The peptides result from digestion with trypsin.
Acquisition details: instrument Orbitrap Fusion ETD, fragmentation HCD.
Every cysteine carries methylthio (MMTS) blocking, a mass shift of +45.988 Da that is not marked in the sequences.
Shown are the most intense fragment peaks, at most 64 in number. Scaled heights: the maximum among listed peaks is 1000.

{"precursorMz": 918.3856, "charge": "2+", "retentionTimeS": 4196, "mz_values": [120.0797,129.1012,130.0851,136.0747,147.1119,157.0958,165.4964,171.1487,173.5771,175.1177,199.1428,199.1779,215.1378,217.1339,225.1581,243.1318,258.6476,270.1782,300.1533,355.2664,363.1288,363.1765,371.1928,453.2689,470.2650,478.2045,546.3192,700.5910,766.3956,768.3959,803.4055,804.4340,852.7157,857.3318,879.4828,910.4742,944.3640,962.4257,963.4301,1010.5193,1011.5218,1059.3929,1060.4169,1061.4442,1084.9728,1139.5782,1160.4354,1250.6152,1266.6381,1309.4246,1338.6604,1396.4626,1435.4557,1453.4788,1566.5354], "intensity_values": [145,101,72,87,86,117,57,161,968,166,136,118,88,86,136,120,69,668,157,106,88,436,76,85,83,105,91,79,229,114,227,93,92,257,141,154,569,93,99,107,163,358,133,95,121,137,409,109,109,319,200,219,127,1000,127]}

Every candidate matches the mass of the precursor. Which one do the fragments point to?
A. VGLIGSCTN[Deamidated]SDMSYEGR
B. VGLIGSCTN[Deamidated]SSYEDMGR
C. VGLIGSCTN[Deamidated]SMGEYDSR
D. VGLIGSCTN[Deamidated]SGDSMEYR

B; VGLIGSCTN[Deamidated]SSYEDMGR. Matches (b and y ions) = 10 for A, 12 for B, 10 for C and 10 for D.

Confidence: very high, 99%
Labelled peaks: y13 at 1453.48; b3 at 270.18; y8 at 944.36; y3 at 363.18; y10 at 1160.44; y9 at 1059.39; y11 at 1309.42; y7 at 857.33; y12 at 1396.46; y1 at 175.12; y13-H2O at 1435.46; b2 at 157.10; y4 at 478.20; a2 at 129.10; imm. Y at 136.07